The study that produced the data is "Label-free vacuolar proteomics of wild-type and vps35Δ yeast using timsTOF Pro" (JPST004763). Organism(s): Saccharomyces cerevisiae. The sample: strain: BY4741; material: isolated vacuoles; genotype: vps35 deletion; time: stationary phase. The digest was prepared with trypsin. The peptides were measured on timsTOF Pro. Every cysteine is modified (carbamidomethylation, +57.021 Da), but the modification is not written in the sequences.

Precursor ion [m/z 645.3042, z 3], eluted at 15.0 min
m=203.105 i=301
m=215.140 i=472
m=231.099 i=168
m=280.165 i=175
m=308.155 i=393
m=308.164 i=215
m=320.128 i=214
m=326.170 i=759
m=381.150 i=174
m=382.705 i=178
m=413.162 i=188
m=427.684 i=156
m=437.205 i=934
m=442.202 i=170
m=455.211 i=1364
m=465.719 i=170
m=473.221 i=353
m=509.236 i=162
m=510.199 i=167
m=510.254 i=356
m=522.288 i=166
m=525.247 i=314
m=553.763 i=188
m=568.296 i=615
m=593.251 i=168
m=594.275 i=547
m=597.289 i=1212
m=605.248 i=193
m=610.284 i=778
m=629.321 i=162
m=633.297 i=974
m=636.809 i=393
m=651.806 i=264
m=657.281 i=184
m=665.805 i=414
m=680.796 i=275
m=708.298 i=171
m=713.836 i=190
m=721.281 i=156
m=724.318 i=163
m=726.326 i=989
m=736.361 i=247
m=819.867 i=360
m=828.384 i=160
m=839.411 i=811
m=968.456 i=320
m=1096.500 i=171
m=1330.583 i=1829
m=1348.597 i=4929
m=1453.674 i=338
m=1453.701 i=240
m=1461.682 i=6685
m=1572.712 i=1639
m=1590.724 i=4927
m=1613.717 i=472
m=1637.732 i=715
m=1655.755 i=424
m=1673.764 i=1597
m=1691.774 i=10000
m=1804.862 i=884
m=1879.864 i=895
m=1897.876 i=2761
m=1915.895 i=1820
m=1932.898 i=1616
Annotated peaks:
215.14 → a2
326.17 → b3-H2O
381.15 → internal ENH
455.21 → b4-H2O
473.22 → b4
509.24 → internal HEIE
510.25 → y4
568.30 → b5-H2O
597.29 → y5
610.28 → y10++
726.33 → y6
839.41 → y7
968.46 → y8
1330.58 → y11-H2O
1348.60 → y11
1461.68 → y12
1572.71 → y13-H2O
1590.72 → y13
1673.76 → y14-H2O
1691.77 → y14
1804.86 → y15
Best hit: ELTEIENHEIESSFEK (confidence 0.99)
PTMs: none | Chemical formula: C83H128N20O33 | Calculated monoisotopic mass: 1932.8953 Da | Matched intensity: 69% | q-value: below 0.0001 | Neutral mass: 1932.891 Da